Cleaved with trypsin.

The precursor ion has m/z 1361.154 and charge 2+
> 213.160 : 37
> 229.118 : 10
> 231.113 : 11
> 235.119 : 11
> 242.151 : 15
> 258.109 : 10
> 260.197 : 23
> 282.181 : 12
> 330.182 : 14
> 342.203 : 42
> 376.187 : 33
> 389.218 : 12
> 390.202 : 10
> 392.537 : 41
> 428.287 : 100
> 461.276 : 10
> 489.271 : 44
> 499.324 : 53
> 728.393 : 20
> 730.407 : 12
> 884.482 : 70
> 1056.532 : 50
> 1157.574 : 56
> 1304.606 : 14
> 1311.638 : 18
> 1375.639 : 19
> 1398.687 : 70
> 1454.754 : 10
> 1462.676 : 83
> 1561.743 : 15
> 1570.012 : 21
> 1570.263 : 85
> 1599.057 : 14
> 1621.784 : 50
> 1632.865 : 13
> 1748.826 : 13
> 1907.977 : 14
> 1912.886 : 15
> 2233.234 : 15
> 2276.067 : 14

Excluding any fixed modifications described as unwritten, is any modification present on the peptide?
Yes, this peptide has oxidation on M14.

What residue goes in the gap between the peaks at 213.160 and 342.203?
The gap comes to 129.043. The residue that fits is glutamate (E), residue mass 129.043.

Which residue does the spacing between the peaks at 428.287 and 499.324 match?
The distance between the peaks is 71.037, which fits the residue mass of alanine (A), 71.037.

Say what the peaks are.
y(2) +LK at 260.197, y(4) +PA at 428.287, y(5) +A at 499.324, y(7) +ND at 728.393, y(9) +GV at 884.482, y(11) +GD at 1056.532, y(12) +T at 1157.574, y(13) +M[+15.9949] at 1304.606, y(14) +A at 1375.639, y(15) +S at 1462.676, y(16) +V at 1561.743, b(2) +IV at 213.160, b(3) +E at 342.203, b(4) +F at 489.271, b(6) +LQ at 730.407, y(15)-CH4SO at 1398.687, a(4) at 461.276, internal VE at 229.118, internal LQ at 242.151, internal QE at 258.109, internal PAL at 282.181, internal VEF at 376.187, internal FLQ at 389.218, internal EFL at 390.202

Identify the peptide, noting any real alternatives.
1) IVEFLQEDGEVSAM[+15.9949]TGDGVNDAPALK (secure)

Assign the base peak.
For m/z 428.287, the assignment is y(4): the last 4 residues (PALK), charge 1+.

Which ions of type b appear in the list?
b2, b3, b4 and b6.